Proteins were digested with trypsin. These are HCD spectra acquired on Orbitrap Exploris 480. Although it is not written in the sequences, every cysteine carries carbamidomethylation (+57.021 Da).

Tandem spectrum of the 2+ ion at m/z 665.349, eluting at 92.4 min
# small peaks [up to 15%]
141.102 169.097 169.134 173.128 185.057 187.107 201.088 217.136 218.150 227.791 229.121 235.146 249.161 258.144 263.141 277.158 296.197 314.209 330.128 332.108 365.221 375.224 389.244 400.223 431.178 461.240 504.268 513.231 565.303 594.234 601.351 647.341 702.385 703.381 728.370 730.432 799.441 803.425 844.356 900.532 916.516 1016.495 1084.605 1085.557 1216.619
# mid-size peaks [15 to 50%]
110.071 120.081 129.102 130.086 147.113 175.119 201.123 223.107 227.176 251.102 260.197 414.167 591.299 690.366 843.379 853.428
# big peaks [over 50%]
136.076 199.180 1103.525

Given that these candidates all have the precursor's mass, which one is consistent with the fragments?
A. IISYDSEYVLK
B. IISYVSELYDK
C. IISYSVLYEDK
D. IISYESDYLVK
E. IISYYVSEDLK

The answer is IISYYVSEDLK, option E.

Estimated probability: 99%
Peak assignments: 136.076 immonium Y; 199.180 a2; 1103.525 y9; 129.102 y1-H2O; 591.299 y5; 853.428 y7; 147.113 y1; 690.366 y6; 414.167 int. SYY; 227.176 b2; 260.197 y2; 251.102 int. SY; 223.107 int. SY-CO; 130.086 y1-NH3; 201.123 int. IS; 169.097 int. VS-H2O; 332.108 int. SED; 375.224 y3; 1016.495 y8; 187.107 int. VS; 296.197 b3-H2O; 504.268 y4; 431.178 int. VSED; 173.128 int. IS-CO; 314.209 b3; 1216.619 y10; 263.141 int. YV; 235.146 int. YV-CO